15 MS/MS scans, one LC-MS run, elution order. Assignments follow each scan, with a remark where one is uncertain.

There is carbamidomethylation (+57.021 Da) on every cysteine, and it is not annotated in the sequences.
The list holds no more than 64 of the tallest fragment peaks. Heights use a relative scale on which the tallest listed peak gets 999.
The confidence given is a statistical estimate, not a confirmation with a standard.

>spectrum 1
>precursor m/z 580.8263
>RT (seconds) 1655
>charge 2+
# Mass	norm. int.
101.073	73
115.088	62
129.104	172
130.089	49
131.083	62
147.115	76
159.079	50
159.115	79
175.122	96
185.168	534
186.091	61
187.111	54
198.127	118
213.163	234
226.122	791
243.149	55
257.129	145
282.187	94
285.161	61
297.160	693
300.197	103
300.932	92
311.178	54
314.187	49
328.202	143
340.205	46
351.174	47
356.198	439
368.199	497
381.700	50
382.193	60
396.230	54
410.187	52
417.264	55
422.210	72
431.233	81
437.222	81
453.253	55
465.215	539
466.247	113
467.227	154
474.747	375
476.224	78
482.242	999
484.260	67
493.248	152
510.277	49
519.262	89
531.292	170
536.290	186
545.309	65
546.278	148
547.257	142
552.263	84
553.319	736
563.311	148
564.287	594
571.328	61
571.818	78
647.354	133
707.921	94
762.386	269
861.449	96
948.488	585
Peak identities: 175.122 -> y1; 417.264 -> y3; 647.354 -> y5; 762.386 -> y6; 381.700 -> y6²⁺; 861.449 -> y7; 431.233 -> y7²⁺; 948.488 -> y8; 474.747 -> y8²⁺; 531.292 -> y9²⁺; 213.163 -> b2; 300.197 -> b3; 282.187 -> b3-H2O; 185.168 -> a2; 571.818 -> parent-H2O²⁺
Ranking: {"VLSVDTEKNR": "high"}

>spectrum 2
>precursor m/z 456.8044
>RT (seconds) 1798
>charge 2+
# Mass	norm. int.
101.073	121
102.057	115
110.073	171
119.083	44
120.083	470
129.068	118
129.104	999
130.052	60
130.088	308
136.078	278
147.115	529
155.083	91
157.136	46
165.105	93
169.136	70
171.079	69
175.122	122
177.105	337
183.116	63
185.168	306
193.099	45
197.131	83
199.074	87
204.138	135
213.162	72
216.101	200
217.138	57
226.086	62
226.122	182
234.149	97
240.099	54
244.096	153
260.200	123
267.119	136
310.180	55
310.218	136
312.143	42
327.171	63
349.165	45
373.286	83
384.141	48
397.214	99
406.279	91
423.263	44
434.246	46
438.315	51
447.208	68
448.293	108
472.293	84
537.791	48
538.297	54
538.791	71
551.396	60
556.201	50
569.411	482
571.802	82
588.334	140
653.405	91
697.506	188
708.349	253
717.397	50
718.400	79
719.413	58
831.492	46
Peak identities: 147.115 -> y1; 260.200 -> y2; 373.286 -> y3; 569.411 -> y5; 697.506 -> y6; 406.279 -> y7²⁺; 216.101 -> b2; 653.405 -> b6; 129.104 -> y1-H2O; 130.088 -> y1-NH3; 199.074 -> b2-NH3; 327.171 -> b3-NH3; 448.293 -> parent-NH3²⁺; 310.218 -> internal PVL; 438.315 -> internal KPVL
Ranking: {"TNKPVLLK": "high"}

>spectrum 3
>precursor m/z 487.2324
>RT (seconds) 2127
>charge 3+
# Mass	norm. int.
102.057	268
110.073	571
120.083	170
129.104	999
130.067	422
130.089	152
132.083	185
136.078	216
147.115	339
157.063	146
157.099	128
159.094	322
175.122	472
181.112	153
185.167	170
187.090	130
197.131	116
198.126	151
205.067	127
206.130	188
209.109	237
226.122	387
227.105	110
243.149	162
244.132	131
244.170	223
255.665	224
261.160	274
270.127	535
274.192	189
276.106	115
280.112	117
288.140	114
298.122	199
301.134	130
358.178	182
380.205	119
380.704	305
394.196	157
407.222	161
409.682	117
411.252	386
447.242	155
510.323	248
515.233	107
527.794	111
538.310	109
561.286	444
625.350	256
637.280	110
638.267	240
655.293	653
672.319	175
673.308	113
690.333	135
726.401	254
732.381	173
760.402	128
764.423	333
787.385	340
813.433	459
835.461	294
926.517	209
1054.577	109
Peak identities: 147.115 -> y1; 261.160 -> y2; 447.242 -> y3; 561.286 -> y4; 690.333 -> y5; 787.385 -> y6; 394.196 -> y6²⁺; 673.308 -> b5; 129.104 -> y1-H2O; 130.089 -> y1-NH3; 243.149 -> y2-H2O; 244.132 -> y2-NH3; 672.319 -> y5-H2O; 298.122 -> b2-H2O; 655.293 -> b5-H2O; 102.057 -> a1; 288.140 -> a2; 358.178 -> internal NKD; 159.094 -> Imm-W
Ranking: {"EWNKDPENWNK": "high"}
Probably mixed in: VGTM(+15.99)GALSTDVHVR, 3+, precursor 486.92. Ions: 157.099 -> b2; 175.122 -> y1; 274.192 -> y2; 411.252 -> y3; 510.323 -> y4; 625.350 -> y5; 726.401 -> y6; 813.433 -> y7; 926.517 -> y8; 1054.577 -> y10

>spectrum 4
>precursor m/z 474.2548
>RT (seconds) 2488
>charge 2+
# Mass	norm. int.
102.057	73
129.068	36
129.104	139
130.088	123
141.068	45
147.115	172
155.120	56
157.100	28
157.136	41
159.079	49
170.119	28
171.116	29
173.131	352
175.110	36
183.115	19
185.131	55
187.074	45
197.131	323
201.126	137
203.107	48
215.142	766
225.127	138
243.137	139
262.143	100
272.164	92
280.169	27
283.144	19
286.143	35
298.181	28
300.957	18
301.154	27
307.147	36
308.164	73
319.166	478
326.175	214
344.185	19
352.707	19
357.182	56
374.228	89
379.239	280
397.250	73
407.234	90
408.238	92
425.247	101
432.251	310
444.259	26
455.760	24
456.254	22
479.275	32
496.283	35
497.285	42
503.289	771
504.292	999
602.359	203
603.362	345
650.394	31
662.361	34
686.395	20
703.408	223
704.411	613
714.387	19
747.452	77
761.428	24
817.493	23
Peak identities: 147.115 -> y1; 307.147 -> y2; 662.361 -> y5; 761.428 -> y6; 187.074 -> b2; 286.143 -> b3; 129.104 -> y1-H2O; 130.088 -> y1-NH3; 159.079 -> a2; 102.057 -> Imm-E
Ranking: {"ADVLEICK": "very low", "DAVELICK": "very low"}
Probably mixed in: ELTVALGDK, 2+, precursor 473.27. Ions: 243.137 -> b2; 262.143 -> y2; 319.166 -> y3; 344.185 -> b3; 432.251 -> y4; 503.289 -> y5; 602.359 -> y6; 703.408 -> y7

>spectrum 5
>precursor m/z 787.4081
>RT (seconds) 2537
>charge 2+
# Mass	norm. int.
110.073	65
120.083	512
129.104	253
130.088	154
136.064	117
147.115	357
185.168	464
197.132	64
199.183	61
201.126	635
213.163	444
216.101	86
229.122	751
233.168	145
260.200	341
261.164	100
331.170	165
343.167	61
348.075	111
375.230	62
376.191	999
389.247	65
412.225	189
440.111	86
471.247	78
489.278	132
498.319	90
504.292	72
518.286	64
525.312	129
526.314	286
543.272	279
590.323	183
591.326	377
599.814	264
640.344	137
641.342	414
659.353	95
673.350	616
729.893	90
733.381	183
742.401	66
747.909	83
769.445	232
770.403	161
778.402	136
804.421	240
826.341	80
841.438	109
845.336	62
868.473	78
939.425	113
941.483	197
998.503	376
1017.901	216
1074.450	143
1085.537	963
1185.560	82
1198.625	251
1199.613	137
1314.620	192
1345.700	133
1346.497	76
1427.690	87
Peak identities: 147.115 -> y1; 260.200 -> y2; 389.247 -> y3; 518.286 -> y4; 733.381 -> y6; 804.421 -> y7; 941.483 -> y8; 471.247 -> y8²⁺; 998.503 -> y9; 1085.537 -> y10; 543.272 -> y10²⁺; 1198.625 -> y11; 599.814 -> y11²⁺; 1345.700 -> y12; 673.350 -> y12²⁺; 729.893 -> y13²⁺; 229.122 -> b2; 376.191 -> b3; 489.278 -> b4; 841.438 -> b8; 1185.560 -> b11; 1314.620 -> b12; 1427.690 -> b13; 129.104 -> y1-H2O; 130.088 -> y1-NH3; 201.126 -> a2; 778.402 -> parent-H2O²⁺; 216.101 -> internal SQ; 233.168 -> internal IF-CO; 261.164 -> internal IF; 110.073 -> Imm-H; 120.083 -> Imm-F
Ranking: {"DIFISGHASQEELK": "high"}

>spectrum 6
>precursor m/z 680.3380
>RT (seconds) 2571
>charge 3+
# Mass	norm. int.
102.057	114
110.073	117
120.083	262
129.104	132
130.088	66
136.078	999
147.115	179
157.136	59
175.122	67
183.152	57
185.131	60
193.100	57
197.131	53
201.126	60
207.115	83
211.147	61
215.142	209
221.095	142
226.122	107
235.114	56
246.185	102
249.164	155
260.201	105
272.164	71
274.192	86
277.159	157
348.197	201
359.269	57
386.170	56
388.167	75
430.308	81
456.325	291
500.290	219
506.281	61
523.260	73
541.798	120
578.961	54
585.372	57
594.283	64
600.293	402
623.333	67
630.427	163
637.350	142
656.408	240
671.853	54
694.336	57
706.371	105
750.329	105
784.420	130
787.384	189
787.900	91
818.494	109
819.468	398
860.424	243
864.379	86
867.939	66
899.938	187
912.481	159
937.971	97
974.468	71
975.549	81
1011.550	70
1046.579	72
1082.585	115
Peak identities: 147.115 -> y1; 260.201 -> y2; 359.269 -> y3; 430.308 -> y4; 630.427 -> y6; 818.494 -> y8; 1046.579 -> y11; 388.167 -> b3; 750.329 -> b7; 864.379 -> b8; 129.104 -> y1-H2O; 130.088 -> y1-NH3; 671.853 -> y14-H2O²⁺; 272.164 -> internal TVA; 386.170 -> internal AANE; 102.057 -> Imm-E; 110.073 -> Imm-H; 136.078 -> Imm-Y
Ranking: {"SYHYGAANEGGNGMTVAVLK": "high"}
Probably mixed in: IYAVQFHPEVR, 2+, precursor 679.87. Ions: 175.122 -> y1; 274.192 -> y2; 277.159 -> b2; 348.197 -> b3; 500.290 -> y4; 637.350 -> y5; 784.420 -> y6; 912.481 -> y7; 1011.550 -> y8; 1082.585 -> y9

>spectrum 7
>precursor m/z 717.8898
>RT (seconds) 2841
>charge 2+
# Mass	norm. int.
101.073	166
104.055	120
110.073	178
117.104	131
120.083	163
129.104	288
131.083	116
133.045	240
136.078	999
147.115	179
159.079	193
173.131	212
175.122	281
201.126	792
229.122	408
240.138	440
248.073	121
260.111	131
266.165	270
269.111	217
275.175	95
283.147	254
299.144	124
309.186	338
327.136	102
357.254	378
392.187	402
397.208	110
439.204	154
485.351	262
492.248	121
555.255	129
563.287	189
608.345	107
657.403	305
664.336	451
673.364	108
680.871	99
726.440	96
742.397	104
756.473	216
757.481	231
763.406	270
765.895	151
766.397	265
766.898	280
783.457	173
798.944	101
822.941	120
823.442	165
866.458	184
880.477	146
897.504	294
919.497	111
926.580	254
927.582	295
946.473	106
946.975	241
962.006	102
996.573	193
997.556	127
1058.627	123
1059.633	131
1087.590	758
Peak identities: 175.122 -> y1; 726.440 -> y6; 783.457 -> y7; 897.504 -> y8; 996.573 -> y9; 439.204 -> b3; 880.477 -> y8-NH3; 283.147 -> a2; 101.073 -> Imm-Q; 120.083 -> Imm-F; 136.078 -> Imm-Y
Ranking: {"YFQVNGPLNVQR": "fairly high"}
Probably mixed in: DLYYIMHKPAGVVTATTDR, 3+, precursor 717.71. Ions: 229.122 -> b2; 392.187 -> b3; 492.248 -> y4; 555.255 -> b4; 563.287 -> y5; 664.336 -> y6; 763.406 -> y7; 919.497 -> y9; 1087.590 -> y11

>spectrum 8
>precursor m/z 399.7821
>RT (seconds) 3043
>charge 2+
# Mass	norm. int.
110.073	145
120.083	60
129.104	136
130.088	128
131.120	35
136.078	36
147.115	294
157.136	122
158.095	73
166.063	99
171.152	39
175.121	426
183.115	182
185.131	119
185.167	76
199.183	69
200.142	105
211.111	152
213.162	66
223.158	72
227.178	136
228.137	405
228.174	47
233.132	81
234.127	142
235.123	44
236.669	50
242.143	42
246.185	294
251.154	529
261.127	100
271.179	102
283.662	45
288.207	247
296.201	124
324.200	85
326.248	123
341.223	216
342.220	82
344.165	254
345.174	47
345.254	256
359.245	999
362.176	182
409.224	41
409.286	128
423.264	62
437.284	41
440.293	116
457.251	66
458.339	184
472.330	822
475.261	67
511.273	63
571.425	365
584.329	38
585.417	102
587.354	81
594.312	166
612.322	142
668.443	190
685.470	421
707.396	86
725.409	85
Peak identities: 147.115 -> y1; 246.185 -> y2; 345.254 -> y3; 458.339 -> y4; 571.425 -> y5; 685.470 -> y6; 228.137 -> b2; 341.223 -> b3; 129.104 -> y1-H2O; 130.088 -> y1-NH3; 228.174 -> y2-H2O; 668.443 -> y6-NH3; 211.111 -> b2-NH3; 324.200 -> b3-NH3; 437.284 -> b4-NH3; 200.142 -> a2; 326.248 -> internal LLV; 440.293 -> internal NLLV
Ranking: {"LNLLVVK": "high"}
Probably mixed in: LHPYTLLALR, 3+, precursor 399.58. Ions: 175.121 -> y1; 251.154 -> b2; 288.207 -> y2; 359.245 -> y3; 472.330 -> y4; 511.273 -> b4; 585.417 -> y5; 612.322 -> b5; 725.409 -> b6

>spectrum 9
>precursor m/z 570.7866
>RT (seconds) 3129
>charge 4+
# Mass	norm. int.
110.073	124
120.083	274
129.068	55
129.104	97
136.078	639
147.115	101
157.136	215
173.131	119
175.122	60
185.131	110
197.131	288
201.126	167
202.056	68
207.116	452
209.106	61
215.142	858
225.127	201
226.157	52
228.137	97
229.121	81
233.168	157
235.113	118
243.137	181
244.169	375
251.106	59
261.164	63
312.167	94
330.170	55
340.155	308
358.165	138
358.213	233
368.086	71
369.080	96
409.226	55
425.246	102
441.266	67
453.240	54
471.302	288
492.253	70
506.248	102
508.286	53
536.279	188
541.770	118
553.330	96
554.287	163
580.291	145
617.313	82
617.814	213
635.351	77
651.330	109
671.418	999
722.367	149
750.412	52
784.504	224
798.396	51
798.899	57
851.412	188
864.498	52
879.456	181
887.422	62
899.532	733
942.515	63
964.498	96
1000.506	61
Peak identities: 175.122 -> y1; 409.226 -> y3; 580.291 -> y5; 651.330 -> y6; 722.367 -> y7; 851.412 -> y8; 964.498 -> y9; 235.113 -> b2; 506.248 -> y4-NH3; 798.899 -> y15-H2O²⁺; 887.422 -> b8-NH3; 207.116 -> a2; 110.073 -> Imm-H; 120.083 -> Imm-F; 136.078 -> Imm-Y
Ranking: {"AYLNFGHTFGHAIEAAGNFSR": "fairly high"}
Probably mixed in: EIDLTVLNPK, 2+, precursor 571.34. Ions: 147.115 -> y1; 243.137 -> b2; 244.169 -> y2; 358.165 -> b3; 358.213 -> y3; 471.302 -> y4; 671.418 -> y6; 784.504 -> y7; 899.532 -> y8

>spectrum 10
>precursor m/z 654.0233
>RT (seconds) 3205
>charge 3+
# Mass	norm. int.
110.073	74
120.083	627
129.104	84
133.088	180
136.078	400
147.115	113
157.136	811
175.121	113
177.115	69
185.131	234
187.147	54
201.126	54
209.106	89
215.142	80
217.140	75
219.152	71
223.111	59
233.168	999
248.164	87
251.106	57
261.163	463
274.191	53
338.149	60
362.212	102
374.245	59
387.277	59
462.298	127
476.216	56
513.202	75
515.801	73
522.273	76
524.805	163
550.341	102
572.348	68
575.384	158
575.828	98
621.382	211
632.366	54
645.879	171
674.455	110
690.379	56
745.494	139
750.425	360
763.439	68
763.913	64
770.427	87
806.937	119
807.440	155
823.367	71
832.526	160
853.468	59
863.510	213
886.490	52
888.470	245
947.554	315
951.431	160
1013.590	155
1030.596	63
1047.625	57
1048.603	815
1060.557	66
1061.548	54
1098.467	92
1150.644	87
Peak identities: 147.115 -> y1; 374.245 -> y3; 1013.590 -> y9; 1150.644 -> y10; 575.828 -> y10²⁺; 632.366 -> y11²⁺; 806.937 -> y14²⁺; 888.470 -> y15²⁺; 185.131 -> b2; 129.104 -> y1-H2O; 157.136 -> a2; 513.202 -> internal YSFD; 110.073 -> Imm-H; 120.083 -> Imm-F; 136.078 -> Imm-Y; 807.440 -> y14²⁺ isotope
Ranking: {"AIYSFDIHGLQNVQNLK": "fairly high"}

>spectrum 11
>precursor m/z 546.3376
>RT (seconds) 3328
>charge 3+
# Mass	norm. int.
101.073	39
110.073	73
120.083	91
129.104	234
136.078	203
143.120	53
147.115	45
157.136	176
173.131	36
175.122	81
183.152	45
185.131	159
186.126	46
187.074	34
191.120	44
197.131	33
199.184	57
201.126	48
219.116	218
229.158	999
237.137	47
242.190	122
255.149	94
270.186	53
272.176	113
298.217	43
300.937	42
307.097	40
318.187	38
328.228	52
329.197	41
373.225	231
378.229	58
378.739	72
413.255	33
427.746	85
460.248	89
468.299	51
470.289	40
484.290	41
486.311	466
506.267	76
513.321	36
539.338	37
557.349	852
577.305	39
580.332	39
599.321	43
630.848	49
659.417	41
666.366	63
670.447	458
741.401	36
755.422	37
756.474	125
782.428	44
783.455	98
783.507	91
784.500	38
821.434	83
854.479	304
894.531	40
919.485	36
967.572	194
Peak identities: 175.122 -> y1; 272.176 -> y2; 373.225 -> y3; 486.311 -> y4; 557.349 -> y5; 186.126 -> b2; 413.255 -> b4; 599.321 -> b6; 783.455 -> b8; 854.479 -> b9; 427.746 -> b9²⁺; 967.572 -> b10; 484.290 -> b10²⁺; 255.149 -> y2-NH3; 468.299 -> y4-H2O; 539.338 -> y5-H2O; 298.217 -> internal IAI; 101.073 -> Imm-Q
Ranking: {"GKQVGEAIAILALTPR": "high"}

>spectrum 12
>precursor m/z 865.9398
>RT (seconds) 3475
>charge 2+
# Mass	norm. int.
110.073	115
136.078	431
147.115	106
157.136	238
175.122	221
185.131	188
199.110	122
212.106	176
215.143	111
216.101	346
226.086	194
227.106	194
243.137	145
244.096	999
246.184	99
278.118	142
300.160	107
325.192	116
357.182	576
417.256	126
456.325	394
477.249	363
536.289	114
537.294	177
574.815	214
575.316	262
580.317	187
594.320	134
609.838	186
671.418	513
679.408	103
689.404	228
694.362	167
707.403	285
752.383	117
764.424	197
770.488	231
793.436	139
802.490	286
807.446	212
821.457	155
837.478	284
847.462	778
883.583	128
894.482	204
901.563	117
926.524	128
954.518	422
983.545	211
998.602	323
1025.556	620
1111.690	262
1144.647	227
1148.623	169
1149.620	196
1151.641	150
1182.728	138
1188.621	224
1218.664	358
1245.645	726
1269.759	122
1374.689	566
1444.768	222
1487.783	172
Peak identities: 175.122 -> y1; 417.256 -> y3; 580.317 -> y4; 807.446 -> y6; 954.518 -> y7; 1025.556 -> y8; 1188.621 -> y9; 1245.645 -> y10; 1374.689 -> y11; 1487.783 -> y12; 244.096 -> b2; 357.182 -> b3; 226.086 -> b2-H2O; 216.101 -> a2; 300.160 -> internal LEG; 136.078 -> Imm-Y
Ranking: {"NELEGYAFNLYLER": "high"}
Probably mixed in: AIYNSALDLVGGTPIVK, 2+, precursor 866.00. Ions: 147.115 -> y1; 185.131 -> b2; 246.184 -> y2; 456.325 -> y4; 671.418 -> y7; 770.488 -> y8; 998.602 -> y10; 1111.690 -> y11; 1182.728 -> y12; 1269.759 -> y13

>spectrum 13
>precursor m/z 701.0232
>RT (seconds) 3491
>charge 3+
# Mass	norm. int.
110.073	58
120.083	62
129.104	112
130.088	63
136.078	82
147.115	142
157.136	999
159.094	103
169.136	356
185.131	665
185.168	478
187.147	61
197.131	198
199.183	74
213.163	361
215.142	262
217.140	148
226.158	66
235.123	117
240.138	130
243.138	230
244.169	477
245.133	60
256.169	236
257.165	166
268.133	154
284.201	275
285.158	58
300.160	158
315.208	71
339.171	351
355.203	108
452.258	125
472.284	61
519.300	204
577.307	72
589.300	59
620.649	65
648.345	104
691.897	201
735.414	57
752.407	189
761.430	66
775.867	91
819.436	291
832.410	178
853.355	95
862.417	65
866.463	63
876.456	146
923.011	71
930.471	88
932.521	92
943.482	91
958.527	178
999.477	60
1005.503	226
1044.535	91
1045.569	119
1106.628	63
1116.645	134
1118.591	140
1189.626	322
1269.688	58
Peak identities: 147.115 -> y1; 735.414 -> y6; 853.355 -> b8; 130.088 -> y1-NH3; 932.521 -> y8-NH3; 1118.591 -> y10-NH3; 110.073 -> Imm-H; 120.083 -> Imm-F
Ranking: {"HMNPCGVGLGETIEQAFLK": "low"}

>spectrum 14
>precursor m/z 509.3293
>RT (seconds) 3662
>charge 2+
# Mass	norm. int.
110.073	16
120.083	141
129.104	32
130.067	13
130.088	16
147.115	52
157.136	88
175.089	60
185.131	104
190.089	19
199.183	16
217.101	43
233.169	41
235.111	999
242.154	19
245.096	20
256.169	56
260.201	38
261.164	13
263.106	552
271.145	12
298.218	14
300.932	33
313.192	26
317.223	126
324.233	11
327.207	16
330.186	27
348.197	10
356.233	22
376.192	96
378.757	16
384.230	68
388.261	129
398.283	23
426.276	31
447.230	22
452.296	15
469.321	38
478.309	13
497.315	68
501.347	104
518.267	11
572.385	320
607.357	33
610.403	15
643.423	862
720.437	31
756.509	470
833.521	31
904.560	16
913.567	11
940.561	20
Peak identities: 147.115 -> y1; 260.201 -> y2; 478.309 -> y4; 607.357 -> y5; 720.437 -> y6; 833.521 -> y7; 904.560 -> y8; 185.131 -> b2; 298.218 -> b3; 129.104 -> y1-H2O; 130.088 -> y1-NH3; 157.136 -> a2; 120.083 -> Imm-F
Ranking: {"LALIEAFIK": "fairly high"}
Probably mixed in: DFIAALAGLK, 2+, precursor 509.81. Ions: 263.106 -> b2; 317.223 -> y3; 376.192 -> b3; 388.261 -> y4; 447.230 -> b4; 501.347 -> y5; 518.267 -> b5; 572.385 -> y6; 643.423 -> y7; 756.509 -> y8

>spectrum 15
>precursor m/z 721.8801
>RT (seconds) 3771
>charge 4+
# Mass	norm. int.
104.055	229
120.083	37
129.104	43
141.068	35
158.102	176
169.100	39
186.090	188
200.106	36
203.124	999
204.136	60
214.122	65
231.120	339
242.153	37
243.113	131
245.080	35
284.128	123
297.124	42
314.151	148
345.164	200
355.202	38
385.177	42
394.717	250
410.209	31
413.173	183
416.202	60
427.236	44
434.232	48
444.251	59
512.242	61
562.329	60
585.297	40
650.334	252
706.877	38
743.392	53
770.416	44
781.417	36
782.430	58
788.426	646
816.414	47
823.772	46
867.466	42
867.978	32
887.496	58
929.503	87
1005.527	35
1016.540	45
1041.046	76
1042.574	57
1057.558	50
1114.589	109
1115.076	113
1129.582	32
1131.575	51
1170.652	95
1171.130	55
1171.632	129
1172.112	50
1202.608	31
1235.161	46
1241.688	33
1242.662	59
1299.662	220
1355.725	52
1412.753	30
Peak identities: 204.136 -> y2; 434.232 -> y4; 562.329 -> y5; 788.426 -> y7; 394.717 -> y7²⁺; 887.496 -> y8; 444.251 -> y8²⁺; 1016.540 -> y9; 1131.575 -> y10; 1202.608 -> y11; 1299.662 -> y12; 650.334 -> y12²⁺; 1412.753 -> y13; 706.877 -> y13²⁺; 867.466 -> y16²⁺; 1005.527 -> y18²⁺; 1041.046 -> y19²⁺; 1114.589 -> y20²⁺; 743.392 -> y20³⁺; 1171.130 -> y21²⁺; 1235.161 -> y23²⁺; 823.772 -> y23³⁺; 231.120 -> b2; 345.164 -> b3; 416.202 -> b4; 129.104 -> y1-H2O; 770.416 -> y7-H2O; 203.124 -> a2; 169.100 -> internal PA; 186.090 -> internal NA; 200.106 -> internal AGA; 214.122 -> internal VN; 242.153 -> internal GAL; 243.113 -> internal NAG; 245.080 -> internal DE; 284.128 -> internal PAD; 314.151 -> internal NAGA; 355.202 -> internal PEK; 413.173 -> internal PADE; 512.242 -> internal PADEV; 585.297 -> internal PEKTE; 104.055 -> Imm-M; 120.083 -> Imm-F; 1171.632 -> y21²⁺ isotope
Ranking: {"MVNAGALFAEFHALLPADEVPEKTEGK": "high"}

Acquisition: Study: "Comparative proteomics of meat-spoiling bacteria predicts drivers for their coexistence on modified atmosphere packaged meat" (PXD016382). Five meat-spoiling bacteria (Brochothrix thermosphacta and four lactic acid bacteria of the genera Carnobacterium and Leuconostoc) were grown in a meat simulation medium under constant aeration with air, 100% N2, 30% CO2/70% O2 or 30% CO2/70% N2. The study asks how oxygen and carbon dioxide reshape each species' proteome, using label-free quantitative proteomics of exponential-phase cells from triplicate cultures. Recorded for this sample: material: bacterial cells; medium: meat simulation medium; time: exponential growth phase. Protease for the digest: trypsin. Fragmentation was carried out by HCD, with Q Exactive HF-X as the instrument.